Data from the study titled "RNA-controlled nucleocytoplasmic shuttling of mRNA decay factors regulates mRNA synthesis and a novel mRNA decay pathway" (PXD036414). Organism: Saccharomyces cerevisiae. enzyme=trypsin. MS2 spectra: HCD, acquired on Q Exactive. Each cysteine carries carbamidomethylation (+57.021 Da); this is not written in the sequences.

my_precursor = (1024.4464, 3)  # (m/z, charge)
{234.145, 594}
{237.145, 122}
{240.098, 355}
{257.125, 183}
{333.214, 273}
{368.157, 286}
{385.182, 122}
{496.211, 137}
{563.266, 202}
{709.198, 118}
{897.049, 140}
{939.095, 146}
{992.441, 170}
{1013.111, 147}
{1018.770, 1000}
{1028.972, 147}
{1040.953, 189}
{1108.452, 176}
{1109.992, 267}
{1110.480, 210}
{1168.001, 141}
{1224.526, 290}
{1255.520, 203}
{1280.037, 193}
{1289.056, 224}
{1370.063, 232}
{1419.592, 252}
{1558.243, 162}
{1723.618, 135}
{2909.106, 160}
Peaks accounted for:
- y2, 234.145
- y3, 333.214
- y5, 563.266
- y8, 992.441
- y18^2, 1109.992
- y20^2, 1224.526
- b2, 240.098
- b3, 368.157
- b4, 496.211
- b22^2, 1370.063
- b23^2, 1419.592
- y21-NH3^2, 1280.037
- precursor-NH3^3, 1018.770
- QQ internal, 257.125
- QQQ internal, 385.182
Peptide candidates:
#1 (pyro)-QQQQQNDYNQNRGEHIDWQDDDVSK, probability 0.90
Modifications: cyclisation to pyroglutamate on the N-terminus
Calculated mass: 3070.3037 Da
Intensity explained: 65%
Backbone bonds with an ion: 9 of 24
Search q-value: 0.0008
Source protein: Enhancer of mRNA-decapping protein 3 (EDC3, P39998)
Protein's organism: Saccharomyces cerevisiae
Measured neutral mass: 3070.317 Da